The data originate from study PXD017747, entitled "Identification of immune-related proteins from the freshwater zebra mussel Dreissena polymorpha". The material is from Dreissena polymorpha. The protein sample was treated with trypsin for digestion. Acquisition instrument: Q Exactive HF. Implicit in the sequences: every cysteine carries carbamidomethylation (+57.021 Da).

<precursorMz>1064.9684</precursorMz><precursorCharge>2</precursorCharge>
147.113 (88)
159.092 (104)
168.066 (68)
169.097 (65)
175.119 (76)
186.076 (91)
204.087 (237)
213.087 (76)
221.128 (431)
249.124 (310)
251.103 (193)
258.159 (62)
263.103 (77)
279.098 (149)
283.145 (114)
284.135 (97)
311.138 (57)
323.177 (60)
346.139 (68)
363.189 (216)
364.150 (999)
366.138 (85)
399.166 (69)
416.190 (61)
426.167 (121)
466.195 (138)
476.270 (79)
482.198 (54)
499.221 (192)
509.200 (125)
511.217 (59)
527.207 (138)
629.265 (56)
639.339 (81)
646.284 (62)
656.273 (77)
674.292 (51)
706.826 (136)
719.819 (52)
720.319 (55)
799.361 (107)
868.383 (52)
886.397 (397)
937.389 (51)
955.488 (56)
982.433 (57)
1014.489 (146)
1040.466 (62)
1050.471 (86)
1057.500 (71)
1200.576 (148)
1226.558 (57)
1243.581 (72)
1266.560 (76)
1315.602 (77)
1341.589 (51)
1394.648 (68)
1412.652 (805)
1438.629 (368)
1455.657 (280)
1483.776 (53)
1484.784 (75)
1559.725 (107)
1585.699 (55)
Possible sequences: {"TFDYFPDWK[+43.0058]SCYLSEK": 0.80}
Matched peaks:
147.113 (88) (y1)
159.092 (104) (Imm-W)
168.066 (68) (?)
169.097 (65) (?)
175.119 (76) (?)
186.076 (91) (?)
204.087 (237) (?)
213.087 (76) (int. PD)
221.128 (431) (a2)
249.124 (310) (b2)
251.103 (193) (int. DY-CO)
258.159 (62) (?)
263.103 (77) (int. FD)
279.098 (149) (int. DY)
283.145 (114) (int. YF-CO)
284.135 (97) (?)
311.138 (57) (int. YF)
323.177 (60) (?)
346.139 (68) (b3-H2O)
363.189 (216) (y3)
364.150 (999) (b3)
366.138 (85) (?)
399.166 (69) (int. PDW)
416.190 (61) (?)
426.167 (121) (int. FDY)
466.195 (138) (?)
476.270 (79) (y4)
482.198 (54) (?)
499.221 (192) (a4)
509.200 (125) (b4-H2O)
511.217 (59) (?)
527.207 (138) (b4)
629.265 (56) (?)
639.339 (81) (y5)
646.284 (62) (a5)
656.273 (77) (b5-H2O)
674.292 (51) (b5)
706.826 (136) (?)
719.819 (52) (y11-NH3++)
720.319 (55) (y11-NH3++ 13C)
799.361 (107) (y6)
868.383 (52) (y7-H2O)
886.397 (397) (y7)
937.389 (51) (?)
955.488 (56) (?)
982.433 (57) (?)
1014.489 (146) (?)
1040.466 (62) (y8-NH3)
1050.471 (86) (?)
1057.500 (71) (y8)
1200.576 (148) (?)
1226.558 (57) (y9-NH3)
1243.581 (72) (y9)
1266.560 (76) (?)
1315.602 (77) (?)
1341.589 (51) (y10-NH3)
1394.648 (68) (?)
1412.652 (805) (?)
1438.629 (368) (y11-NH3)
1455.657 (280) (y11)
1483.776 (53) (?)
1484.784 (75) (?)
1559.725 (107) (?)
1585.699 (55) (y12-NH3)